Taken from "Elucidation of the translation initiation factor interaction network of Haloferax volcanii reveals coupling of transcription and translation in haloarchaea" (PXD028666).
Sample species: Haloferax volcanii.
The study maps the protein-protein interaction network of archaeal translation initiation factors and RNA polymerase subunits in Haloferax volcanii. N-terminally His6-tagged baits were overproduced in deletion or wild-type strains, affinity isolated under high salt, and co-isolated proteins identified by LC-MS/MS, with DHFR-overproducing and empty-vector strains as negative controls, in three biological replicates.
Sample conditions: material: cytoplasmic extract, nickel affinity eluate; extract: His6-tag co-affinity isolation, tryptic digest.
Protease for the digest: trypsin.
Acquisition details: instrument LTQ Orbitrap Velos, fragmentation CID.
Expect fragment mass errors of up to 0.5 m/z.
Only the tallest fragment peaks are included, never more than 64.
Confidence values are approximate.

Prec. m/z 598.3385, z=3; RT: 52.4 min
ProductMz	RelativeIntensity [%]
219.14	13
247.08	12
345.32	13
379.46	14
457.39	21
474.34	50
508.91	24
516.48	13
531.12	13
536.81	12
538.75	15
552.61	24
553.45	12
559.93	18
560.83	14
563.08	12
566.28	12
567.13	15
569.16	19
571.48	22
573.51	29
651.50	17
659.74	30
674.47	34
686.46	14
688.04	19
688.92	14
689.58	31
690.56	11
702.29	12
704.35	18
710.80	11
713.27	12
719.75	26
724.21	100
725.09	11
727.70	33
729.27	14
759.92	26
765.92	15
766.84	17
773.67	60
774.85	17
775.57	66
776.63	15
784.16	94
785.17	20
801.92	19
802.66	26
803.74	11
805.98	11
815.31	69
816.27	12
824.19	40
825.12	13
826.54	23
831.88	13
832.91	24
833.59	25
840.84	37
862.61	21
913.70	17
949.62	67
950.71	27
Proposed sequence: LLLNELRDRGHEVTK
Certainty: very strong
Mods: none
Molecular formula: C77H133N25O24
Precursor error: -1.0 ppm
Explained intensity: 27%
Bonds covered: 8 of 14
Protein match: Lysine biosynthesis protein LysX (lysX, A0A558G954)
Species: Haloferax volcanii
Precursor neutral mass: 1791.994 Da
Stretches of unproven order: N4-D8, R9-H11
Interpreted peaks: 826.54 [y7] | 727.70 [y12 2+] | 784.16 [y13 2+] | 840.84 [y14 2+] | 659.74 [b11 2+] | 724.21 [b12 2+] | 773.67 [b13 2+] | 824.19 [b14 2+] | 566.28 [b5-NH3]